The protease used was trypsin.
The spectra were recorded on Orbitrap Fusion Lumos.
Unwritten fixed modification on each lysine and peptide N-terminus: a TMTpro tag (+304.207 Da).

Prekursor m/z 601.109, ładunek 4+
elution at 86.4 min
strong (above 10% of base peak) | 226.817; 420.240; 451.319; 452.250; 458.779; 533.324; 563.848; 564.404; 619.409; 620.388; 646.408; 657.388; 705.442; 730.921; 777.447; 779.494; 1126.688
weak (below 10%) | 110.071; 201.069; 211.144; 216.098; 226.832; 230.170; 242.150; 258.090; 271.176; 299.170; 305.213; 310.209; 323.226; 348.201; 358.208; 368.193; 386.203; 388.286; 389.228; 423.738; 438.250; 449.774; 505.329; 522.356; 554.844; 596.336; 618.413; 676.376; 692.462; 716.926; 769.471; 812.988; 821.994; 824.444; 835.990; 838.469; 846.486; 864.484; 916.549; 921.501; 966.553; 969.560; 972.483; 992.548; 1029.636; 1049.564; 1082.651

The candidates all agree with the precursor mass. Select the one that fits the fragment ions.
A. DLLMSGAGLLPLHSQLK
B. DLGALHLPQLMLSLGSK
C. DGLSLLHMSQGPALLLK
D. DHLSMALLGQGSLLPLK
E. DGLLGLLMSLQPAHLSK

A
Matched b and y ions by option: 20 for A, 3 for B, 3 for C, 3 for D and 2 for E.

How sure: confident, 99%
Peak annotations: H immonium (110.071); internal LP (211.144); internal SQ (216.098); internal QL (242.150); internal GAGL (299.170); tag ion (305.213); internal PLH (348.201); b1+ (420.240); y5-H2O++ (449.774); y1+ (451.319); y5++ (458.779); a2+ (505.329); b2+ (533.324); y7-H2O++ (554.844); y7++ (563.848); y2+ (564.404); a3+ (618.413); y8++ (620.388); b3+ (646.408); internal PLHSQL (676.376); y3+ (692.462); y10++ (705.442); y12++ (769.471); b4+ (777.447); y4+ (779.494); y13++ (812.988); b5+ (864.484); y5+ (916.549); b6+ (921.501); y6+ (1029.636); b8+ (1049.564); y7+ (1126.688)